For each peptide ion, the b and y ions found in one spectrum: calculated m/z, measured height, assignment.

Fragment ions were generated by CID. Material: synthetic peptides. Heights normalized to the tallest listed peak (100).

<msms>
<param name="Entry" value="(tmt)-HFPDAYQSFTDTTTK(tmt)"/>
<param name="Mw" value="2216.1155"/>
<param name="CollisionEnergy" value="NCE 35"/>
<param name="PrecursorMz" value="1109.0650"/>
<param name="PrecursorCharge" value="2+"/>
<peak_mz>367.229 376.276 477.323 514.298 578.371 611.350 629.330 661.822 679.419 726.377 769.859 794.446 797.414 820.383 852.420 895.493 925.954 960.478 1042.562 1088.536 1129.594 1175.568 1257.652 1322.637 1420.716 1423.684 1491.753 1538.711 1606.780 1639.759 1703.833 1740.807 1841.854 1850.901</peak_mz>
<relInt>28 11 12 61 15 2 1 3 61 80 3 11 14 1 2 22 9 16 15 24 22 4 10 4 20 3 83 45 5 2 100 1 2 26</relInt>
<label>"b1" "y1" "y2" "b2" "y3" "b3" "y9++" "b9++" "y4" "b4" "b11++" "y5" "b5" "b12++" "y13++" "y6" "y14++" "b6" "y7" "b7" "y8" "b8" "y9" "b9" "y10" "b10" "y11" "b11" "y12" "b12" "y13" "b13" "b14" "y14"</label>
</msms>

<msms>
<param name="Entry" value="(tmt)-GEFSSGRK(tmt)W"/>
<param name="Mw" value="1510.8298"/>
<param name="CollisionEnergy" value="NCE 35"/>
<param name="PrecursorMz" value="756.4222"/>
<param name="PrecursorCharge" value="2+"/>
<peak_mz>287.192 388.242 416.234 431.758 475.748 548.809 562.355 563.303 613.330 650.335 654.377 718.456 737.367 775.478 794.388 862.510 949.542 950.489 1096.610 1225.653</peak_mz>
<relInt>9 17 45 2 8 64 37 28 3 17 100 8 13 11 6 15 21 35 35 5</relInt>
<label>"b1" "y4++" "b2" "y5++" "b7++" "y7++" "y2" "b3" "y8++" "b4" "b8++" "y3" "b5" "y4" "b6" "y5" "y6" "b7" "y7" "y8"</label>
</msms>

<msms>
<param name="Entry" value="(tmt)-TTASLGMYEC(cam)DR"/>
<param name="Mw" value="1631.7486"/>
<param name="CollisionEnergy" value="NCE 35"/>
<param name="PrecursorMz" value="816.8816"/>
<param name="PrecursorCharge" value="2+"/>
<peak_mz>331.218 432.266 450.177 503.303 579.219 590.335 601.252 703.419 742.282 760.440 873.323 891.481 930.344 1043.428 1054.544 1130.460 1183.587 1201.498 1302.545 1458.644</peak_mz>
<relInt>18 14 18 14 5 27 50 100 14 23 5 23 32 18 9 23 27 14 23 27</relInt>
<label>"b1" "b2" "y3" "b3" "y4" "b4" "y10++" "b5" "y5" "b6" "y6" "b7" "y7" "y8" "b8" "y9" "b9" "y10" "y11" "b11"</label>
</msms>

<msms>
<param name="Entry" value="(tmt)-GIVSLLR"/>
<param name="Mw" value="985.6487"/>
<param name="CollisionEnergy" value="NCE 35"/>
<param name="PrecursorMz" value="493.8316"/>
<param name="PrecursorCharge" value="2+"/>
<peak_mz>175.119 287.192 288.203 400.276 401.287 488.319 499.344 586.376 587.388 699.460 700.472 812.544</peak_mz>
<relInt>43 9 5 22 6 7 11 38 24 100 31 85</relInt>
<label>"y1" "b1" "y2" "b2" "y3" "y4" "b3" "b4" "y5" "b5" "y6" "b6"</label>
</msms>

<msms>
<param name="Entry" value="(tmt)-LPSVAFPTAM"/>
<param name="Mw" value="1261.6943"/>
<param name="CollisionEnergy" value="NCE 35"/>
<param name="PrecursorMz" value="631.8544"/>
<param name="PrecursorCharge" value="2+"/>
<peak_mz>343.254 419.196 527.339 566.264 697.445 844.513 920.455 1042.613</peak_mz>
<relInt>4 67 3 17 19 100 3 3</relInt>
<label>"b1" "y4" "b3" "y5" "b5" "b6" "y9" "b8"</label>
</msms>

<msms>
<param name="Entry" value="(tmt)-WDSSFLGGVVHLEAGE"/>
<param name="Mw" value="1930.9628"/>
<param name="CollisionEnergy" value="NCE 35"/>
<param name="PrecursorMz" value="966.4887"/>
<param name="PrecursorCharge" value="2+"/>
<peak_mz>416.250 518.246 531.276 540.788 618.308 655.305 701.354 705.341 707.869 754.373 764.411 828.933 852.409 853.441 864.451 892.962 910.463 1022.514 1079.536 1080.568 1178.604 1227.637 1277.673 1314.669 1401.701 1414.732 1516.728</peak_mz>
<relInt>2 3 15 6 2 19 1 3 72 8 44 100 14 6 71 28 3 6 16 9 37 2 63 1 8 7 2</relInt>
<label>"b1" "y5" "b2" "y11++" "b3" "y6" "y14++" "b4" "b11++" "y7" "b12++" "b13++" "b5" "y8" "b14++" "b15++" "y9" "b7" "b8" "y11" "b9" "y12" "b10" "y13" "y14" "b11" "y15"</label>
</msms>

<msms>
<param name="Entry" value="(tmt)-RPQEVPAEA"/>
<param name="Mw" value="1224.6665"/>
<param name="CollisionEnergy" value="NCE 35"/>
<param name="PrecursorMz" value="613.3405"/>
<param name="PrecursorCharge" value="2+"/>
<peak_mz>219.098 290.135 370.716 386.271 387.187 420.250 468.777 483.324 486.256 504.295 568.817 740.425 839.494 840.410 1007.584</peak_mz>
<relInt>3 2 28 11 30 28 28 2 5 43 100 22 60 25 9</relInt>
<label>"y2" "y3" "b4++" "b1" "y4" "b5++" "b6++" "b2" "y5" "b7++" "b8++" "b4" "b5" "y8" "b7"</label>
</msms>

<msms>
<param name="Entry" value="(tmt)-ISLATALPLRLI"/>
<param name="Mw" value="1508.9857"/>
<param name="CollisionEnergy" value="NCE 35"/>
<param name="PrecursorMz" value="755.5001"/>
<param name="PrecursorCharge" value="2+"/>
<peak_mz>245.186 343.254 398.276 401.287 514.371 540.861 543.370 584.377 611.424 614.407 633.411 689.953 715.455 724.508 786.492 795.545 896.593 899.576 967.630 996.629 1080.714 1109.713 1167.746</peak_mz>
<relInt>1 38 1 4 3 2 34 4 59 38 60 26 22 20 61 25 43 94 55 2 25 8 100</relInt>
<label>"y2" "b1" "y7++" "y3" "y4" "y10++" "b3" "y11++" "y5" "b4" "b10++" "b11++" "b5" "y6" "b6" "y7" "y8" "b7" "y9" "b8" "y10" "b9" "y11"</label>
</msms>

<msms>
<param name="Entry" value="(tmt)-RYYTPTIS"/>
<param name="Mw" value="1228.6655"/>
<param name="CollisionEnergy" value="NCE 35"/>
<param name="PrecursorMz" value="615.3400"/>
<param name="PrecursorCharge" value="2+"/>
<peak_mz>219.134 386.271 407.226 417.234 455.753 506.277 518.282 549.335 562.819 712.398 813.446 844.409 1011.546 1124.630</peak_mz>
<relInt>3 4 7 11 2 89 5 31 100 7 16 5 30 1</relInt>
<label>"y2" "b1" "b4++" "y4" "b5++" "b6++" "y5" "b2" "b7++" "b3" "b4" "y7" "b6" "b7"</label>
</msms>

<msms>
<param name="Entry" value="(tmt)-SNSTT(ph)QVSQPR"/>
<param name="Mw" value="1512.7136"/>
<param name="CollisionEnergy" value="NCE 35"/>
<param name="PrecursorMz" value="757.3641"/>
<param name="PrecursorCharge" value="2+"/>
<peak_mz>272.172 317.202 357.698 400.230 431.245 448.205 487.262 498.729 518.277 542.245 586.331 599.267 619.325 714.389 800.339 895.403 928.397 1027.466 1083.483 1114.498 1197.526 1242.557 1339.609</peak_mz>
<relInt>27 8 5 20 9 2 46 6 3 5 27 3 6 100 5 3 6 24 6 2 1 16 3</relInt>
<label>"y2" "b1" "y6++" "y3" "b2" "y7++" "y4" "y8++" "b3" "y9++" "y5" "y10++" "b4" "y6" "b5" "y7" "b6" "b7" "y9" "b8" "y10" "b9" "b10"</label>
</msms>

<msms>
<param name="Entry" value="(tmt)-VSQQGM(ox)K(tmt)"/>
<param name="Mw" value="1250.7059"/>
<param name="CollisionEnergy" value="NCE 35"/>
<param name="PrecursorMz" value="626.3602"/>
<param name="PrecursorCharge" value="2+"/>
<peak_mz>329.239 376.276 416.271 544.329 580.333 672.388 923.482</peak_mz>
<relInt>75 25 25 25 100 25 100</relInt>
<label>"b1" "y1" "b2" "b3" "y3" "b4" "y6"</label>
</msms>

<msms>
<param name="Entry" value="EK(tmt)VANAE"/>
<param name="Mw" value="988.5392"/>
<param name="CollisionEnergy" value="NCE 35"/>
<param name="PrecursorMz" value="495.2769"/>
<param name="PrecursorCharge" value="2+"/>
<peak_mz>148.060 219.098 329.210 333.140 386.232 404.178 421.750 430.756 487.308 503.246 586.376 657.413 771.456 842.493</peak_mz>
<relInt>8 29 5 22 28 22 100 18 5 1 33 38 43 7</relInt>
<label>"y1" "y2" "b4++" "y3" "b5++" "y4" "b6++" "y6++" "b2" "y5" "b3" "b4" "b5" "b6"</label>
</msms>

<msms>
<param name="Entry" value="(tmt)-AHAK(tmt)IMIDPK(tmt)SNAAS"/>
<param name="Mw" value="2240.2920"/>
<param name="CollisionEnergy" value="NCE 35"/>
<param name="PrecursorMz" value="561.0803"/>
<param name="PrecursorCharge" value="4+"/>
<peak_mz>327.220 370.900 408.595 433.784 446.937 449.199 452.258 490.326 509.303 509.772 598.374 612.389 627.385 665.399 669.902 688.376 689.078 712.757 903.510</peak_mz>
<relInt>4 5 6 2 31 9 5 5 6 4 38 6 10 38 26 6 100 27 2</relInt>
<label>"b5+++" "b6+++" "b7+++" "b4++" "b8+++" "y5" "y7++" "b5++" "b3" "y8++" "b10+++" "b7++" "b11+++" "b12+++" "b8++" "y11++" "b13+++" "b14+++" "y7"</label>
</msms>

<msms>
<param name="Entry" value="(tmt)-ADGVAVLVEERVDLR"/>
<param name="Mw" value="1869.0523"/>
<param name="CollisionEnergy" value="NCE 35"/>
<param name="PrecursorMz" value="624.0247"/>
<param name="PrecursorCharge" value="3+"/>
<peak_mz>288.203 416.234 643.361 727.920 742.430 791.936 848.478 1083.625</peak_mz>
<relInt>59 5 3 5 5 100 5 3</relInt>
<label>"y2" "b2" "b5" "y13++" "b6" "b13++" "b14++" "b9"</label>
</msms>